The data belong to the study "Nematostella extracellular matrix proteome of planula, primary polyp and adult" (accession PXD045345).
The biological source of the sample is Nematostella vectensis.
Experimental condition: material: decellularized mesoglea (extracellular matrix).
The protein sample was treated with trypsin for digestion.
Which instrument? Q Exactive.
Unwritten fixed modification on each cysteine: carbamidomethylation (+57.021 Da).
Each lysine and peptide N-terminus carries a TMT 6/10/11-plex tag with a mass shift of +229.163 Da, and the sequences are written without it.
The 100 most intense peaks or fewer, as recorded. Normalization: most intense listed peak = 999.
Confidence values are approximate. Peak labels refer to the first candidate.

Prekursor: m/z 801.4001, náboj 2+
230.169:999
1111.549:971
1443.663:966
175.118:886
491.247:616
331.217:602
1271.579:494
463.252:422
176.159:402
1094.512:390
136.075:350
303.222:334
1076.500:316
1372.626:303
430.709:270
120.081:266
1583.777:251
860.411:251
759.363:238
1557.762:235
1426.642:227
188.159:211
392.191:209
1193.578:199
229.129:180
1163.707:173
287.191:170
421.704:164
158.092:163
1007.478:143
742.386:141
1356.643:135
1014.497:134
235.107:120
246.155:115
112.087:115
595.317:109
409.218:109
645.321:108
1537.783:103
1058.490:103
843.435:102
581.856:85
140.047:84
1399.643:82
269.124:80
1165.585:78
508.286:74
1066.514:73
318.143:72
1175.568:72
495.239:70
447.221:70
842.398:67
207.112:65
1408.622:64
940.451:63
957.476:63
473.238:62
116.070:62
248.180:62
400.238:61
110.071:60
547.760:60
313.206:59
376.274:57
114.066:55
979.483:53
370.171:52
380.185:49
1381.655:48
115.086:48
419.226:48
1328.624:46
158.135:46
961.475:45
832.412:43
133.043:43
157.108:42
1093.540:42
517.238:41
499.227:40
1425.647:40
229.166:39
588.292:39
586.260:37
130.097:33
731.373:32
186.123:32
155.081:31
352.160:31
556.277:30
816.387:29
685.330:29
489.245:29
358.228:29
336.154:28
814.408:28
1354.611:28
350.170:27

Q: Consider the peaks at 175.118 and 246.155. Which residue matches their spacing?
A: The peaks are 71.037 apart, matching alanine (A) with residue mass 71.037.

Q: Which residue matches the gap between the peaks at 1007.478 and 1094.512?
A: The peaks are 87.034 apart, matching serine (S) with residue mass 87.032.

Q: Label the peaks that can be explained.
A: 112.087 (R-NH3 immonium), 120.081 (F immonium), 133.043 (C(cam) immonium), 136.075 (Y immonium), 155.081 (PG internal), 157.108 (y1-H2O), 158.092 (y1-NH3), 175.118 (y1), 207.112 (FS-CO internal), 229.129 (y2-NH3), 230.169 (whole tag), 235.107 (FS internal), 246.155 (y2), 269.124 (PGN internal), 303.222 (a1), 318.143 (TFS-H2O internal), 331.217 (b1), 336.154 (TFS internal), 350.170 (SVY internal), 370.171 (PGNT internal), 392.191 (y3-NH3), 409.218 (y3), 463.252 (a2), 473.238 (b2-H2O), 491.247 (b2), 508.286 (y4), 517.238 (PGNTF internal), 547.760 (y10-NH3++), 556.277 (y10++), 595.317 (y5), 645.321 (b4), 731.373 (a5), 742.386 (y6), 759.363 (b5), 832.412 (a6), 842.398 (b6-H2O), 843.435 (y7), 860.411 (b6), 940.451 (y8-NH3), 957.476 (y8), 979.483 (a7), 1007.478 (b7), 1014.497 (y9), 1066.514 (a8), 1076.500 (b8-H2O), 1093.540 (y10-H2O), 1094.512 (b8), 1111.549 (y10), 1165.585 (a9), 1175.568 (b9-H2O), 1193.578 (b9), 1271.579 (y11), 1356.643 (b10)

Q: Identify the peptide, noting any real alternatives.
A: TCPGNTFSVYAR, probability 0.99

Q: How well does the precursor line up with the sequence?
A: Expected m/z 801.4008; deviation -0.9 ppm.

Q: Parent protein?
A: Peptidase S1 domain-containing protein (NEMVEDRAFT_v1g199428, A7RMT5), residues 239 to 250.

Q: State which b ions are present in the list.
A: b1, b2, b4, b5, b6, b7, b8, b9 and b10.